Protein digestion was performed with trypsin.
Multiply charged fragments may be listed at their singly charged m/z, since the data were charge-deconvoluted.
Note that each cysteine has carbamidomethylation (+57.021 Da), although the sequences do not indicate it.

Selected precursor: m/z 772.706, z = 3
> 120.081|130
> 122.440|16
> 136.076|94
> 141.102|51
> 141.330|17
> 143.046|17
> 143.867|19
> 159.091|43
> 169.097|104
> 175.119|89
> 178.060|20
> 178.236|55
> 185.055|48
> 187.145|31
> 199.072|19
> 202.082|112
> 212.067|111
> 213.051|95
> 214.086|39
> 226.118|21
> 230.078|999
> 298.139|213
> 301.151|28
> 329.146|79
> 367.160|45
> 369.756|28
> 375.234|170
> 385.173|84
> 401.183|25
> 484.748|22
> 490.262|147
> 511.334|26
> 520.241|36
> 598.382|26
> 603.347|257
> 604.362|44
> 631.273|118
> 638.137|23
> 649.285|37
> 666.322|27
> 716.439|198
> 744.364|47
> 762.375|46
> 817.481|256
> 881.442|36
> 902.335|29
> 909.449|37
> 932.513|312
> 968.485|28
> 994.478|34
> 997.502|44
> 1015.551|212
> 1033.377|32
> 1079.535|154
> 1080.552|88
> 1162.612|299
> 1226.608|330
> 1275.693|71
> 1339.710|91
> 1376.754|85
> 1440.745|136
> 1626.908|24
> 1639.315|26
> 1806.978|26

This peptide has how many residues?
Peptide length = 20 residues.

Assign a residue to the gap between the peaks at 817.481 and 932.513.
gap=115.032; residue=aspartate (D); residue mass=115.027

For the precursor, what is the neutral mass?
2315.096 Da, i.e. (m/z − 1.00728) × 3.

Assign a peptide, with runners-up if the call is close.
DNVPAESYTLFM[Oxidation]DTLLDTVR
P(correct): 0.99

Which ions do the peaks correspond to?
120.081 [Imm-F], 136.076 [Imm-Y], 141.102 [internal PA-CO], 169.097 [internal PA], 175.119 [y1], 202.082 [a2], 212.067 [b2-H2O], 213.051 [b2-NH3], 230.078 [b2], 298.139 [internal PAE], 301.151 [a3], 329.146 [b3], 375.234 [y3], 385.173 [internal PAES], 490.262 [y4], 603.347 [y5], 649.285 [internal PAESYT], 716.439 [y6], 817.481 [y7], 932.513 [y8], 994.478 [y17++], 1079.535 [y9], 1162.612 [y10-CH4SO], 1226.608 [y10], 1275.693 [y11-CH4SO], 1339.710 [y11], 1440.745 [y12]

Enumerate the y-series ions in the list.
y1, y3, y4, y5, y6, y7, y8, y9, y10, y11, y12 and y17.

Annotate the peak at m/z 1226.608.
m/z 1226.608 = y10; the last 10 residues (FMDTLLDTVR), charge 1+.

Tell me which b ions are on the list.
b2 and b3.